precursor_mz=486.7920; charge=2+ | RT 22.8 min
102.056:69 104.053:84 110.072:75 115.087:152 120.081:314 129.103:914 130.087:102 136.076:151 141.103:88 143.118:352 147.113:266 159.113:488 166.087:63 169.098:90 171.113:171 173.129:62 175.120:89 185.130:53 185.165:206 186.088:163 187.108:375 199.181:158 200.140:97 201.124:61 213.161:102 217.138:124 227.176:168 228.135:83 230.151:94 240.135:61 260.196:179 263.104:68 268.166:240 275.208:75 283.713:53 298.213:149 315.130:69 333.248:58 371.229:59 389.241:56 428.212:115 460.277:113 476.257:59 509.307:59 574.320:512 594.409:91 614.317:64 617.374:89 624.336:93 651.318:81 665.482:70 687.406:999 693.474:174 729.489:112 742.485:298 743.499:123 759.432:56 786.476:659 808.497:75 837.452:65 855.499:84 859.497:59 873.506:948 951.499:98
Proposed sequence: VSVLNAEIK
Match probability: 99%
Error: +4.4 ppm; Measured neutral mass: 971.569 Da
Fragment ions: 102.06 = immonium E, 129.10 = y1-H2O+, 130.09 = y1-NH3+, 147.11 = y1+, 159.11 = a2+, 169.10 = b2-H2O+, 185.17 = internal VL-CO, 186.09 = internal NA, 187.11 = b2+, 200.14 = internal LN-CO, 213.16 = internal VL, 228.14 = internal LN, 260.20 = y2+, 268.17 = b3-H2O+, 315.13 = internal NAE, 371.23 = y3-H2O+, 389.24 = y3+, 428.21 = internal LNAE, 460.28 = y4+, 574.32 = y5+, 687.41 = y6+, 786.48 = y7+, 855.50 = y8-H2O+, 873.51 = y8+

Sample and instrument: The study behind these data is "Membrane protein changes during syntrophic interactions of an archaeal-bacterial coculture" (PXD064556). Species listed for the study: Nitratidesulfovibrio vulgaris str. Hildenborough and Methanococcus maripaludis S2. Digestion enzyme: trypsin. Note that the data were acquired on Orbitrap Exploris 480 with HCD fragmentation.